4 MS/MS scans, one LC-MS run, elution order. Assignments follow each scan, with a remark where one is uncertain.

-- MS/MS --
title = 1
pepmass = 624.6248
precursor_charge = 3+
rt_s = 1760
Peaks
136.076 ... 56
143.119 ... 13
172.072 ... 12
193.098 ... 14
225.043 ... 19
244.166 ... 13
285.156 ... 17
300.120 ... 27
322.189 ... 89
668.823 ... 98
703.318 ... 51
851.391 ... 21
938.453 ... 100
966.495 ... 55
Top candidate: IGYSDPSDVPDKH(cam)C(cam)PK - very low; else IGYSDPSDVPDK(cam)HC(cam)PK - very low
Peak identities under the best match:
ion	m/z
imm(Y)	136.08
a2	143.12
y2	244.17
int. SDP	300.12
y11^2	668.82
y14^2	851.39
y7	938.45

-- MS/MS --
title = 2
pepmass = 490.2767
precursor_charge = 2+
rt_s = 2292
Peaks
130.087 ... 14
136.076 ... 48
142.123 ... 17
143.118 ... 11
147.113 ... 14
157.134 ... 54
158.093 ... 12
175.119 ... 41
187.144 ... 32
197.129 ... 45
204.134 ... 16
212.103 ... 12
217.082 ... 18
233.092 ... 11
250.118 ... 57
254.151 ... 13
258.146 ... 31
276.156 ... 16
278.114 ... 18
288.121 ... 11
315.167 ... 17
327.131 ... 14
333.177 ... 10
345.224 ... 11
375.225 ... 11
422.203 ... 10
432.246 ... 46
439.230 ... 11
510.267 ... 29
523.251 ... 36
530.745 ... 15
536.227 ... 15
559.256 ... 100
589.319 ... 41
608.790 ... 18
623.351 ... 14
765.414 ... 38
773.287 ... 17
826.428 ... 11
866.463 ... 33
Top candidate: LTGYIVE(cam)K - very low; else ITGYLVE(cam)K - very low; else ITGYIVE(cam)K - very low; else ITNYIVEK - very low
Peak identities under the best match:
ion	m/z
y1-NH3	130.09
imm(Y)	136.08
y1	147.11
a2	187.14
b2-H2O	197.13
b3-H2O	254.15
y2-H2O	315.17
y2	333.18
y3	432.25
y6	765.41
y7	866.46

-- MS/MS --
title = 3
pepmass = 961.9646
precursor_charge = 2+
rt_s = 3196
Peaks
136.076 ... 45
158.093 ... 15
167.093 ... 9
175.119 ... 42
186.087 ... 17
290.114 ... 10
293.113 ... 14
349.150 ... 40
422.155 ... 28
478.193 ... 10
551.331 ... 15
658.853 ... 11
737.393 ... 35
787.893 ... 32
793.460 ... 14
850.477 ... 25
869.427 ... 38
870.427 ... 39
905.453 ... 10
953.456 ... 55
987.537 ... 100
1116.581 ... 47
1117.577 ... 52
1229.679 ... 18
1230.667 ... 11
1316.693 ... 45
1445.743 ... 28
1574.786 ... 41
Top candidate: NAYEESLEHLE(cam)TFKR - medium; else NAYEESLEH(cam)LETFKR - very low
Peak identities under the best match:
ion	m/z
imm(Y)	136.08
a2	158.09
y1	175.12
b2	186.09
int. YE	293.11
b3	349.15
int. YEE	422.16
b4	478.19
y4	551.33
y10^2	658.85
y5	737.39
y12^2	787.89
y6	850.48
y13^2	869.43
precursor-NH3^2	953.46
y7	987.54
y8	1116.58
y8 M+1	1117.58
y10	1316.69
y11	1445.74
y12	1574.79

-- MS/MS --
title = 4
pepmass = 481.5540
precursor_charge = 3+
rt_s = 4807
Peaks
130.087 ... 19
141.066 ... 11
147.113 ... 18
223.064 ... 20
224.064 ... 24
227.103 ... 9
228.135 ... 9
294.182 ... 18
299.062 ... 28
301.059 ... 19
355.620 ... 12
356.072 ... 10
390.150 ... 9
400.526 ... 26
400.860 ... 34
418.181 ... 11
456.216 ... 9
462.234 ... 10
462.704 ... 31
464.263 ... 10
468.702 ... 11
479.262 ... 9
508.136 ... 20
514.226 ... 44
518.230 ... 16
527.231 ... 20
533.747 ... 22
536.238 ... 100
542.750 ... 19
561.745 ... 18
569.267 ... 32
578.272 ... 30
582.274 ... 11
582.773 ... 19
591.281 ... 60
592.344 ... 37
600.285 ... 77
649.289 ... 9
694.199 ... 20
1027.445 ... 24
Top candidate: GADPEETILNAFK and a calcium ion in place of two protons (+37.947 Da), position not fixed by the fragments - fairly high
Peak identities:
ion	m/z
y1-NH3	130.09
y1	147.11
y2	294.18
y10^3	400.53
y10^3 M+1	400.86
y4-NH3	462.23
y4	479.26
b5	508.14
y9-H2O^2	542.75
y10-H2O^2	591.28
y5	592.34
y10^2	600.29
y11-NH3^2	649.29

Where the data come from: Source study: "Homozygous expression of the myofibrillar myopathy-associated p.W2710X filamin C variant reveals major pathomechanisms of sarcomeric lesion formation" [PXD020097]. The sample analysed here came from Mus musculus. The sample: material: soleus muscle fiber sarcoplasm, laser-microdissected; extract: tryptic digest. Cleavage enzyme: trypsin. Tandem mass spectra were obtained on Q Exactive.